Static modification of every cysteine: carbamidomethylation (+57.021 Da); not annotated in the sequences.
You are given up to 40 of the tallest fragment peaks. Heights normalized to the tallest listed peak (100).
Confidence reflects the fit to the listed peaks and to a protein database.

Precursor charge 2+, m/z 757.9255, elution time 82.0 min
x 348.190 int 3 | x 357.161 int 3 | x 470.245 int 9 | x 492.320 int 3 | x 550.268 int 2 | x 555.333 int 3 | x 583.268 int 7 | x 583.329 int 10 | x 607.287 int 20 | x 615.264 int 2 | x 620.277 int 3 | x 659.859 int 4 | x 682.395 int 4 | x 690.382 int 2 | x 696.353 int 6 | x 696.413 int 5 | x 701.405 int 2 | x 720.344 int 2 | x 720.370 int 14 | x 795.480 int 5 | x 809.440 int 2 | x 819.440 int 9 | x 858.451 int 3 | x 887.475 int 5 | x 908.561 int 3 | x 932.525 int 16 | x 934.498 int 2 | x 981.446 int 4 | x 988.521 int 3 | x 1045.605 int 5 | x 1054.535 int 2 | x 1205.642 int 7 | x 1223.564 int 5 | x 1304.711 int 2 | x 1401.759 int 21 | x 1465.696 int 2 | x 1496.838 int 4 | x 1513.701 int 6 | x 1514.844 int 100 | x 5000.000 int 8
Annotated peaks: y4 348.190, y6 +MA 550.268, y7 +G 607.287, y8 +L 720.370, y9 +V 819.440, y10 +L 932.525, y11 +I 1045.605, y12 +C 1205.642, y13 +V 1304.711, y14 +P 1401.759, b4 470.245, b5 +I 583.329, b6 +L 696.413, b7 +V 795.480, b8 +L 908.561, a5 555.333, prec 1514.844, internal PVC 357.161, internal PVCILV 682.395
Call: LPVCILVLGMAGSGK
Estimated confidence: 98%
Alternatives: none
PTMs: only the fixed ones
Mass error: +0.3 ppm
Intensity explained: 76%
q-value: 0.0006
Measured neutral mass: 1513.836 Da
Order not fixed by the main ion series: M10-A11, G12-K15

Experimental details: Species: Adineta vaga. Digest: trypsin. Acquisition instrument: timsTOF Pro.